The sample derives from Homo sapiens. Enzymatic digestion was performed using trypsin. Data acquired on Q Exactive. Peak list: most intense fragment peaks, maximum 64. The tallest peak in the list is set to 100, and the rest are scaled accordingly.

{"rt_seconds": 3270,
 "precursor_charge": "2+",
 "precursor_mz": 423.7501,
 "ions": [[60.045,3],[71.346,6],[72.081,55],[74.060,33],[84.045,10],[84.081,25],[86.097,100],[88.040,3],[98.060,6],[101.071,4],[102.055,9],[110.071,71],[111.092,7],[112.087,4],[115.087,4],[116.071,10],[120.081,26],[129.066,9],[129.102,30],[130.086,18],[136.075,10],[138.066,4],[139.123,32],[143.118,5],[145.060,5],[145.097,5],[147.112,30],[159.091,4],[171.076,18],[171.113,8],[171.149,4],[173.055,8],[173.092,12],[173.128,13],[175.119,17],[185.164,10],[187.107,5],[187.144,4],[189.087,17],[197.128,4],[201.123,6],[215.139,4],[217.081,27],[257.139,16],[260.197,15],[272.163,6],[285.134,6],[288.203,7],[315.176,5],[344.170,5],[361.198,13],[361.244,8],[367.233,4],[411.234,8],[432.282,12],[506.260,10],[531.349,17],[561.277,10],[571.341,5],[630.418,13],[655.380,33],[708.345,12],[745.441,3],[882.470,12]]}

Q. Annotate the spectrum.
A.
m/z 147.112: y1 +K
m/z 260.197: y2 +L
m/z 361.244: y3 +T
m/z 432.282: y4 +A
m/z 531.349: y5 +V
m/z 630.418: y6 +V
m/z 745.441: y7 +D
m/z 217.081: b2 +TD
m/z 129.102: y1-H2O
m/z 130.086: y1-NH3
m/z 74.060: a1
m/z 189.087: a2
m/z 272.163: internal-VAT
m/z 72.081: Imm-V
m/z 84.081: Imm-K-NH3
m/z 86.097: Imm-L/I
m/z 88.040: Imm-D

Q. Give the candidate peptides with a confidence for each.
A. TDVVATLK
Match confidence: 0.99
Lower-ranked matches: none